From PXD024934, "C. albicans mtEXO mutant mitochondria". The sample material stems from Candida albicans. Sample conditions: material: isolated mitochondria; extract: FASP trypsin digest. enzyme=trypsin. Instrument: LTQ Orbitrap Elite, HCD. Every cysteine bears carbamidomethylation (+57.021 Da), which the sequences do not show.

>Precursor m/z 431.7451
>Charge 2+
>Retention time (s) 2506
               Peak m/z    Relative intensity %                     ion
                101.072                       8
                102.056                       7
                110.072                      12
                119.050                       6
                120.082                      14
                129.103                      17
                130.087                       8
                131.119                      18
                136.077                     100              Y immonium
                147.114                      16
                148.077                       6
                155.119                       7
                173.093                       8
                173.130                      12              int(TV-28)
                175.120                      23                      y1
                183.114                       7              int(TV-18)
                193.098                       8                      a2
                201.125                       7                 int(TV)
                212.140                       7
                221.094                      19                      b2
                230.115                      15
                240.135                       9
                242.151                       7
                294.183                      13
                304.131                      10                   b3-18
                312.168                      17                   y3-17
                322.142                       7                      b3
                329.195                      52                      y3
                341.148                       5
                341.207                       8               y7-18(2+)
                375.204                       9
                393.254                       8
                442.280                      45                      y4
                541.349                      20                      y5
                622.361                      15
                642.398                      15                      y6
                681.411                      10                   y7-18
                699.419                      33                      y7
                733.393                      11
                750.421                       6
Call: YGTVLPGR [0.99]
Elemental formula: C39H63N11O11
Calculated mass: 861.4709 Da
Share of listed intensity explained: 63%
Cleavages seen: 6 of 7
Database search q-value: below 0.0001
Protein match: Mitochondrial 37S ribosomal protein MRP51 (CAALFM_C204790CA, A0A1D8PH91)
Protein positions: 253-260
Organism: Candida albicans